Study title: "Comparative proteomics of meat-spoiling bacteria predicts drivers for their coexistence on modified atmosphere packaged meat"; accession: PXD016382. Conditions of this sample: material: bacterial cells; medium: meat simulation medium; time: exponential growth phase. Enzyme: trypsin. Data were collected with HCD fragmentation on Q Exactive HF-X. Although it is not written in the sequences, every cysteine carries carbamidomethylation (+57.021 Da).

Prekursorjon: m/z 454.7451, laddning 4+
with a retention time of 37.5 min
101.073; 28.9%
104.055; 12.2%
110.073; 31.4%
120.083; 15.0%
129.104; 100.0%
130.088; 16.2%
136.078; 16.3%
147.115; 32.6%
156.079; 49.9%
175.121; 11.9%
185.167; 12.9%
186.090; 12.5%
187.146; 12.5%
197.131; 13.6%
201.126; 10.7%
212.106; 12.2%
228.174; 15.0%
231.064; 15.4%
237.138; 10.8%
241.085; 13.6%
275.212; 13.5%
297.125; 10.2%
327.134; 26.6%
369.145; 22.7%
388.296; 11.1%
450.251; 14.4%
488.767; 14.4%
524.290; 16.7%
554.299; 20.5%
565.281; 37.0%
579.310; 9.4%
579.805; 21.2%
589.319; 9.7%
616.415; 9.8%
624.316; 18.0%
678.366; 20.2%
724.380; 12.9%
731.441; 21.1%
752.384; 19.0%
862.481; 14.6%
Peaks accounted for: [(147.12, "y1"), (275.21, "y2"), (388.30, "y3"), (616.42, "y5"), (731.44, "y6"), (862.48, "y7"), (488.77, "y8^2+"), (524.29, "y9^2+"), (228.17, "b2"), (554.30, "b5"), (129.10, "y1-18"), (130.09, "y1-17"), (579.31, "y10-18^2+"), (579.81, "y10-17^2+"), (327.13, "internal-PND"), (101.07, "imm Q"), (104.06, "imm M")]
Hits:
#1 KVPNDSQANMDDILKK | 0.99
Modified residues: none; Molecular formula: C76H130N22O27S; Calculated mass: 1814.9196 Da; Share of listed intensity explained: 49%; Bonds covered: 10 of 15; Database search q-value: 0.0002; Measured neutral mass: 1814.951 Da; Stretches of unproven order: K1-V2, P3-D5, S6-Q7, D12-I13